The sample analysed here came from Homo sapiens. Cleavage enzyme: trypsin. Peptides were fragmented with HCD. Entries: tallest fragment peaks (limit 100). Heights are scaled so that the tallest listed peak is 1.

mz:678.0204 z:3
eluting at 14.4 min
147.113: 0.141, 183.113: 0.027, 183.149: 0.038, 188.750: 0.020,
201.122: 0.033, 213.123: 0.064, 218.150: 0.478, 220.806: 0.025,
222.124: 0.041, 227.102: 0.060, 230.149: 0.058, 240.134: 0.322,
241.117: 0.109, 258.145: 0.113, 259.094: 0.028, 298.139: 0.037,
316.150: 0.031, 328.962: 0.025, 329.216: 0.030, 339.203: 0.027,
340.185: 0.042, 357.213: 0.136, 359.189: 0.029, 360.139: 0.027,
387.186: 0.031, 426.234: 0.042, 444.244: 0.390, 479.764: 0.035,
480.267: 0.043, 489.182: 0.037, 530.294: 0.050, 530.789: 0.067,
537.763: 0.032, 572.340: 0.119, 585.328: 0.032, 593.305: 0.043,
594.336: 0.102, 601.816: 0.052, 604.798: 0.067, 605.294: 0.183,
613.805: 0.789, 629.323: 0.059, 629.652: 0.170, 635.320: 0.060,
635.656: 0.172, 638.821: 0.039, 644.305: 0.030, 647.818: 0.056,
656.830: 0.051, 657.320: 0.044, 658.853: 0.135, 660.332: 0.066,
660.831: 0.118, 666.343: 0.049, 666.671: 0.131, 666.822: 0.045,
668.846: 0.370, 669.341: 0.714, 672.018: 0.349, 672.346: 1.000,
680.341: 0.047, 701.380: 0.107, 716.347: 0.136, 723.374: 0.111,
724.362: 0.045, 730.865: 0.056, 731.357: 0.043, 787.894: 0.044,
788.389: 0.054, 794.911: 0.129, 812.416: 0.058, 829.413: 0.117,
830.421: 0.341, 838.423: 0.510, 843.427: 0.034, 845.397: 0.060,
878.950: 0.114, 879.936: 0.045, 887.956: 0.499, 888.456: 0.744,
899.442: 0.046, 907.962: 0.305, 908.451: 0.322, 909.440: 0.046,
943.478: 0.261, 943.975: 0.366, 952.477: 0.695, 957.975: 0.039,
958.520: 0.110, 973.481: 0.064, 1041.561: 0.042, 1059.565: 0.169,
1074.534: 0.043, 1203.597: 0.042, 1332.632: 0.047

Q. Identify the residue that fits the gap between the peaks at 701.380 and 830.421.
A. A residue mass of 129.043, that of glutamate (E), matches the observed gap of 129.041.

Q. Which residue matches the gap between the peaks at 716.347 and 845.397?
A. The step is 129.050; glutamate (E) has residue mass 129.043 and matches it.

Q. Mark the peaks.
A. 147.113 is y1 | 218.150 is y2 | 444.244 is y4 | 572.340 is y5 | 701.380 is y6 | 830.421 is y7 | 958.520 is y8 | 479.764 is y8++ | 1059.565 is y9 | 530.294 is y9++ | 594.336 is y10++ | 658.853 is y11++ | 723.374 is y12++ | 787.894 is y13++ | 838.423 is y14++ | 887.956 is y15++ | 952.477 is y16++ | 635.320 is y16+++ | 258.145 is b2 | 357.213 is b3 | 716.347 is b6 | 845.397 is b7 | 973.481 is b8 | 1074.534 is b9 | 537.763 is b9++ | 601.816 is b10++ | 666.343 is b11++ | 730.865 is b12++ | 794.911 is b13++ | 843.427 is b14++ | 907.962 is b15++ | 943.478 is b16++ | 201.122 is y2-NH3 | 426.234 is y4-H2O | 812.416 is y7-H2O | 1041.561 is y9-H2O | 585.328 is y10-H2O++ | 829.413 is y14-H2O++ | 878.950 is y15-H2O++ | 943.975 is y16-NH3++ | 240.134 is b2-H2O | 241.117 is b2-NH3 | 339.203 is b3-H2O | 340.185 is b3-NH3 | 593.305 is b10-NH3++ | 657.320 is b11-H2O++ | 899.442 is b15-NH3++ | 230.149 is a2 | 329.216 is a3 | 672.018 is precursor-H2O+++ | 672.346 is precursor-NH3+++ | 227.102 is PE internal | 259.094 is EE internal | 298.139 is PEA internal | 359.189 is EKT internal | 360.139 is TEE internal | 387.186 is EEK internal | 489.182 is TEEE internal | 480.267 is y8++ 13C | 788.389 is y13++ 13C | 888.456 is y15++ 13C

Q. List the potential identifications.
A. KEVTEEEKTKEEKPEAK, probability 0.99